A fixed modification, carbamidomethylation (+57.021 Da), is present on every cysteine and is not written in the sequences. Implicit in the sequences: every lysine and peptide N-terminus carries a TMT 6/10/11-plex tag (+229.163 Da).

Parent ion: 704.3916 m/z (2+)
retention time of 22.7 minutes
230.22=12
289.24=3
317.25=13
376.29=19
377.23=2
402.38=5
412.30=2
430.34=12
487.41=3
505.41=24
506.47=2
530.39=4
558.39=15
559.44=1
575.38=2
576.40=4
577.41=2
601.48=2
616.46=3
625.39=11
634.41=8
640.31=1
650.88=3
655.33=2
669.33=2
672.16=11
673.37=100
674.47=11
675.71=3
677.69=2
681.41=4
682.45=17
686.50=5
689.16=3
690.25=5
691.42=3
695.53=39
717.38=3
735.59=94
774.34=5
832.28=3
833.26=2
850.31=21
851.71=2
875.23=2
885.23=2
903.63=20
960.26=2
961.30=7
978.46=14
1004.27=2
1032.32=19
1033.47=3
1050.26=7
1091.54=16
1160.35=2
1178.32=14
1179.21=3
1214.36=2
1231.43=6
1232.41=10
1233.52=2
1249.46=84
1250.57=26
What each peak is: 289.24 is a1; 317.25 is b1; 376.29 is y1; 377.23 is y1 iso1; 402.38 is a2; 412.30 is b2-H2O; 430.34 is b2; 487.41 is y2-H2O; 505.41 is y2; 506.47 is y2 iso1; 530.39 is a3; 558.39 is b3; 559.44 is b3 iso1; 616.46 is y3-H2O; 634.41 is y3; 673.37 is b4; 674.47 is b4 iso1; 695.53 is parent-H2O^2; 717.38 is y4-H2O; 735.59 is y4; 774.34 is b5; 850.31 is y5; 903.63 is b6; 978.46 is y6; 1032.32 is b7; 1033.47 is b7 iso1; 1091.54 is y7
Assignment: SLQDTEEK
Estimated confidence: 0.99
PTMs: only the fixed ones
Theoretical neutral mass: 1406.7659 Da
Error: +2.0 ppm
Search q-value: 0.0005
Protein: Pro-glucagon (GCG, P01275)
Position in protein: 22-29
Taxon: Homo sapiens
Observed mass: 1406.769 Da

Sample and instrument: The specimen is from Homo sapiens. The protease used was trypsin. Fragmentation: CID; instrument: Orbitrap Fusion. Expect fragment mass errors of up to 0.5 m/z.